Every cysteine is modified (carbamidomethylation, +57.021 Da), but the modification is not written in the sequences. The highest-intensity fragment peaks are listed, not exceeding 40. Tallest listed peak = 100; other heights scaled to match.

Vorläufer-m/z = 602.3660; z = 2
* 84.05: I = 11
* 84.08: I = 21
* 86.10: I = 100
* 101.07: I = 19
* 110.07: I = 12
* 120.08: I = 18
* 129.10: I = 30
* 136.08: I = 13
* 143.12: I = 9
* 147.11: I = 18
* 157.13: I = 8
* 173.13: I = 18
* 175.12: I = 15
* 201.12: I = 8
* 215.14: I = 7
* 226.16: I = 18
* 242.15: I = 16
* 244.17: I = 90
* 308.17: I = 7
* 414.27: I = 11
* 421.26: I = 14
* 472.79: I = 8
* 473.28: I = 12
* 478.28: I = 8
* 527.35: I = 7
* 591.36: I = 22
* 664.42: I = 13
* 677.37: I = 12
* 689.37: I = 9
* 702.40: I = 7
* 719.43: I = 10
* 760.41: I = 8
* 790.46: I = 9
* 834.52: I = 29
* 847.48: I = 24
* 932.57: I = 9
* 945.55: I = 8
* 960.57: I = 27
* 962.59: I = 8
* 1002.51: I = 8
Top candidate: AGLQGLHIGIPK
Confidence: 99%
Theoretical neutral mass: 1202.7135 Da | Bond coverage: 8 of 11 | Observed mass: 1202.717 Da | Order taken from the database: A1-L3, G5-L6
Peaks accounted for:
- 147.11: y1+ +K
- 244.17: y2+ +P
- 414.27: y4+ +GI
- 527.35: y5+ +I
- 664.42: y6+ +H
- 834.52: y8+ +GL
- 242.15: b3+ +AGL
- 677.37: b7+
- 790.46: b8+ +I
- 847.48: b9+ +G
- 960.57: b10+ +I
- 129.10: y1-H2O+
- 226.16: y2-H2O+
- 945.55: y9-NH3+
- 473.28: y9-NH3++
- 101.07: a2+
- 932.57: a10+
- 308.17: GLH internal
- 421.26: GLHI internal
- 84.05: Q-NH3 immonium
- 84.08: K-NH3 immonium
- 86.10: L/I immonium
- 110.07: H immonium

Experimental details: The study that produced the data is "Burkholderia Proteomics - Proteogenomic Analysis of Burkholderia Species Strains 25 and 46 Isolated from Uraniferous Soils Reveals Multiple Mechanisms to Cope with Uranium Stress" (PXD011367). Organism of origin: Burkholderia sp. H5.7(2011). Recorded for this sample: strain: SRS-46; genome: SAMN08567954; material: cells; treatment: untreated (no uranium); dose: 0 µM uranium; time: 1 day; medium: 4 M medium with 0.04% yeast extract. Protease: trypsin. Which instrument? Q Exactive.